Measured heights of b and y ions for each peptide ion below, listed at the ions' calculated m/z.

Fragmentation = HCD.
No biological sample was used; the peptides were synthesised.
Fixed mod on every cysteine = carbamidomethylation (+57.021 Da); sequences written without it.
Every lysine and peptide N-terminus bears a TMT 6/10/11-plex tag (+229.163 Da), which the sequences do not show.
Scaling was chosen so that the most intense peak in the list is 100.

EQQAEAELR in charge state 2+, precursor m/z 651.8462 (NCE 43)
175.119 89 y1
288.203 100 y2
359.213 32 b1
417.246 3 y3
487.271 19 b2
488.283 21 y4
615.330 22 b3
617.325 3 y5
686.367 16 b4
688.362 5 y6
815.410 21 b5
816.421 10 y7
886.447 12 b6
944.480 6 y8
1015.489 8 b7

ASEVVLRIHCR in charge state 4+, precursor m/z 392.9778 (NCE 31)
175.119 12 y1
236.608 1 y3++
301.207 17 b1
318.520 4 y7+++
335.150 5 y2
371.200 5 y5++
388.239 30 b2
427.743 58 y6++
472.209 6 y3
477.277 100 y7++
492.806 2 b7++
517.282 64 b3
526.811 24 y8++
585.293 7 y4
591.332 2 y9++
616.350 12 b4

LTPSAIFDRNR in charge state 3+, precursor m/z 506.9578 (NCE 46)
175.119 39 y1
223.135 27 y3++
280.649 2 y4++
289.162 31 y2
343.254 59 b1
354.183 3 y5++
410.725 2 y6++
444.302 100 b2
446.243 3 y7++
489.759 4 y8++
538.286 14 y9++
541.355 1 b3
560.290 2 y4
588.810 3 y10++
628.387 43 b4
699.424 21 b5
707.358 3 y5
812.508 2 b6
978.512 1 y8
1075.564 2 y9

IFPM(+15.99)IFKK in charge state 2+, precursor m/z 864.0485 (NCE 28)
343.254 79 b1
376.276 14 y1
490.323 100 b2
619.391 31 y6++
676.414 8 b7++
692.925 49 y7++
733.534 11 y2
734.411 4 b4
847.495 5 b5
880.602 14 y3
993.686 6 y4
994.563 3 b6
1237.774 35 y6
1351.821 3 b7
1384.843 13 y7

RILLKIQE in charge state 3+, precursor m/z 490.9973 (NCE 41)
148.060 27 y1
193.639 62 b1++
250.181 12 b2++
276.119 19 y2
306.723 25 b3++
363.265 20 b4++
389.203 4 y3
499.355 20 b2
541.894 100 b5++
598.436 26 b6++
612.439 26 b3
662.466 4 b7++
725.523 69 b4
746.461 21 y4
859.545 11 y5
972.629 7 y6
1085.713 6 y7

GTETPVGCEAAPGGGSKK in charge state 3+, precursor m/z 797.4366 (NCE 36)
287.192 3 b1
367.270 1 y2++
376.276 11 y1
388.239 5 b2
410.786 2 y3++
439.297 2 y4++
467.808 6 y5++
496.319 3 y6++
517.282 21 b3
544.845 100 y7++
580.364 19 y8++
615.882 10 y9++
618.330 51 b4
680.403 3 y10++
733.534 2 y2
760.419 2 y11++
788.930 13 y12++
814.451 33 b6
820.566 3 y3
871.472 20 b7
877.587 3 y4
886.990 12 y14++
934.609 12 y5
937.514 5 y15++
991.630 14 y6
1031.503 9 b8
1088.683 87 y7
1159.720 11 y8
1230.757 6 y9
1302.620 18 b11
1359.800 2 y10